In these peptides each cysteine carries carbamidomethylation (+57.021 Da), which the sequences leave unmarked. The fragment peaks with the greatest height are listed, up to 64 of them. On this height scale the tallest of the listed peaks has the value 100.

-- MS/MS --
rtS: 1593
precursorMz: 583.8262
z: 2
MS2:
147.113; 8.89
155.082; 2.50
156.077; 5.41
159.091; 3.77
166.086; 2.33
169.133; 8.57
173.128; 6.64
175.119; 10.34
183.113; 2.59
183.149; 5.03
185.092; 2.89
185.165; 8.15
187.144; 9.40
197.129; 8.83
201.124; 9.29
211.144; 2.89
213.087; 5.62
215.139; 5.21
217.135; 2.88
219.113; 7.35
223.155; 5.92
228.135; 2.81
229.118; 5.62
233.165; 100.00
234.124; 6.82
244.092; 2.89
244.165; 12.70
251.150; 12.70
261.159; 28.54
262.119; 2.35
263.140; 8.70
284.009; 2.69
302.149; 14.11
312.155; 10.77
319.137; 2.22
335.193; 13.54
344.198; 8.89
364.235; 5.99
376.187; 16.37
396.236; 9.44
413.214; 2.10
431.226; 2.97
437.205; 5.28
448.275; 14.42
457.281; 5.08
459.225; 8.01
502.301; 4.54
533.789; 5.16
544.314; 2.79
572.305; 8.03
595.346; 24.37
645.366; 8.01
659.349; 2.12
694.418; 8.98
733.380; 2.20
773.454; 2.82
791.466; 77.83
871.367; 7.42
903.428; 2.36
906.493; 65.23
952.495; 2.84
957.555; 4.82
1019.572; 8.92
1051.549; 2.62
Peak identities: {"y(1) +K": 147.113, "y(3) +ST": 335.193, "y(4) +L": 448.275, "y(5) +F": 595.346, "y(6) +V": 694.418, "y(7) +P": 791.466, "y(7)++": 396.236, "y(8) +D": 906.493, "y(9) +L": 1019.572, "b(2) +FL": 261.159, "b(3) +D": 376.187, "b(5) +PV": 572.305, "y(7)-H2O": 773.454, "a(2)": 233.165, "a(5)": 544.314, "int(PV-CO)": 169.133, "int(LS-CO)": 173.128, "int(LS-H2O)": 183.113, "int(DP-CO)": 185.092, "int(PV)": 197.129, "int(LS)": 201.124, "int(DP)": 213.087, "int(LD)": 229.118, "int(DPV)": 312.155, "int(PVF)": 344.198, "int(PVFL)": 457.281, "int(DPVF)": 459.225}
Possible peptides:
1) FLDPVFLSTK (0.99)
Modifications: none | Chemical formula: C57H87N11O15 | Monoisotopic mass: 1165.6383 Da | Share of listed intensity explained: 71% | Observed mass: 1165.638 Da | Stretches of unproven order: S8-T9

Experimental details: Sample organism: Homo sapiens. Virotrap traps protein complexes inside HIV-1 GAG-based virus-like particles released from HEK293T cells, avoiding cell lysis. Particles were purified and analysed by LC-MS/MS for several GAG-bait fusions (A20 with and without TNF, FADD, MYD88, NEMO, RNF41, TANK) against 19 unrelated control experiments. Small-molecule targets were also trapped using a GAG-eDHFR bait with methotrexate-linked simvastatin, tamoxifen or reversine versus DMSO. Sample details: strain: HEK293T; material: virus-like particles; genotype: GAG-eDHFR bait; treatment: methotrexate-linked reversine. The fragmentation method was HCD.